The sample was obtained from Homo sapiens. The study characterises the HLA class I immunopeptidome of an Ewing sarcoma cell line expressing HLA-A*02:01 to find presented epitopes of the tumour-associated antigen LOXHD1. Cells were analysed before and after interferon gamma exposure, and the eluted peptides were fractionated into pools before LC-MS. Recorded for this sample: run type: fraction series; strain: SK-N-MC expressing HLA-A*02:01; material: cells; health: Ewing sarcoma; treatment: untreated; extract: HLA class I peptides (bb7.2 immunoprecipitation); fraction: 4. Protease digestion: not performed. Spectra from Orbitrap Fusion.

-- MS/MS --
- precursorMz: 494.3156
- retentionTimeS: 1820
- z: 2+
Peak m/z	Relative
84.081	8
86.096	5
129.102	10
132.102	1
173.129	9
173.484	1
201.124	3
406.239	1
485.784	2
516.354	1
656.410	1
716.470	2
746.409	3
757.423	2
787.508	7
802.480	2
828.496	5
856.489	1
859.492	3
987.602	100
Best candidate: SLATVKKQL
Match probability: 0.80
Close rivals: LSAKKQLSI, 0.10; TVAEAKKKI, 0.05
Observed mass: 986.617 Da
Identified fragments, taking the likeliest candidate: 173.13 (a2) | 84.08 (K-NH3 immonium) | 787.51 (y7) | 86.10 (L/I immonium) | 201.12 (b2) | 716.47 (y6) | 516.35 (y4) | 132.10 (y1)